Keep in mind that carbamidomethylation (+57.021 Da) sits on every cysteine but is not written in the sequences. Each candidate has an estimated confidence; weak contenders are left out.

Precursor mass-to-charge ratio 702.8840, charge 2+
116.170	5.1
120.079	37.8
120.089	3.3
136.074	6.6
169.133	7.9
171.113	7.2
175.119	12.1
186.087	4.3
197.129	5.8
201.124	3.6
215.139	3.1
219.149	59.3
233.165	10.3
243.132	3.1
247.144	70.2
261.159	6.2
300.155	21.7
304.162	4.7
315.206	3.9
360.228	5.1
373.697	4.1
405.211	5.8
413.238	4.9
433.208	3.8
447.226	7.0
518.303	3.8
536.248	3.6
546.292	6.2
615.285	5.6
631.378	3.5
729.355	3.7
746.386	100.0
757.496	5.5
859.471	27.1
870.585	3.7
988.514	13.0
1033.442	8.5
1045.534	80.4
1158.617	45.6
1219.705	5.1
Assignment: VFIGELPLMTER 99%
Elemental formula: C64H105N15O18S
Theoretical neutral mass: 1403.7483 Da
Error: +3.7 ppm
Cleavages seen: 9 of 11
Specificity: one end was not made by the enzyme
Identified fragments: 746.39: y6+, 1045.53: y9+, 247.14: b2+, 219.15: a2+, 1158.62: y10+, 120.08: immonium F, 859.47: y7+, 300.16: int(IGE), 988.51: y8+, 175.12: y1+, 233.17: int(FI-CO), 171.11: int(IG), 447.23: int(FIGE), 546.29: b5+, 261.16: int(FI), 405.21: y3+, 360.23: b3+, 413.24: int(IGEL), 304.16: y2+, 373.70: y6++, 729.36: y6-NH3+, 536.25: y4+, 243.13: int(EL), 215.14: int(EL-CO)

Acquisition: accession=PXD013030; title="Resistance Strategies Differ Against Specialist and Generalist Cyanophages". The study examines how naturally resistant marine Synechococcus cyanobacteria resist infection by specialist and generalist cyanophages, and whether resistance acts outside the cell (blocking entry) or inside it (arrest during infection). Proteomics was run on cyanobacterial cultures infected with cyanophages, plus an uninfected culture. The sample: organism: Synechococcus; treatment: cyanophage infection. The digest was prepared with trypsin. Acquisition: HCD on Q Exactive.